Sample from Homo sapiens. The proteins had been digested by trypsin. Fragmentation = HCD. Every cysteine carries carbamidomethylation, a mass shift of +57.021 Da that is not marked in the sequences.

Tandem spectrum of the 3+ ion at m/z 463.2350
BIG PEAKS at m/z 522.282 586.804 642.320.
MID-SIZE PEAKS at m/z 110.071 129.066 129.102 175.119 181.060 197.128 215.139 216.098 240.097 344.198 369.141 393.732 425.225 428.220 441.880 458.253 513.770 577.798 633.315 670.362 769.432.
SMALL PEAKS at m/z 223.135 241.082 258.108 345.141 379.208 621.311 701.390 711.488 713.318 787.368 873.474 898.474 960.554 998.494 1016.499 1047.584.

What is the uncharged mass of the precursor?
1386.683 Da, i.e. (m/z − 1.00728) × 3.

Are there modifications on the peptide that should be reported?
The answer is no.

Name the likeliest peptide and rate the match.
SQEQEVLERGGR [confident, 99%]

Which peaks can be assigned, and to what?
{"y1": 175.12, "y4(2+)": 223.14, "y6(2+)": 344.20, "y7(2+)": 393.73, "y8(2+)": 458.25, "y9(2+)": 522.28, "y10(2+)": 586.80, "b2": 216.10, "b3": 345.14, "y6-NH3": 670.36, "y7-NH3": 769.43, "y8-NH3": 898.47, "y9-NH3(2+)": 513.77, "y10-H2O(2+)": 577.80, "y11-NH3(2+)": 642.32, "internal QE-H2O": 240.10, "internal QE": 258.11}

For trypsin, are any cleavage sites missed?
1 (after R9).

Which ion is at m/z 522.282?
m/z 522.282 is due to y9(2+), that is, the last 9 residues (QEVLERGGR), charge 2+.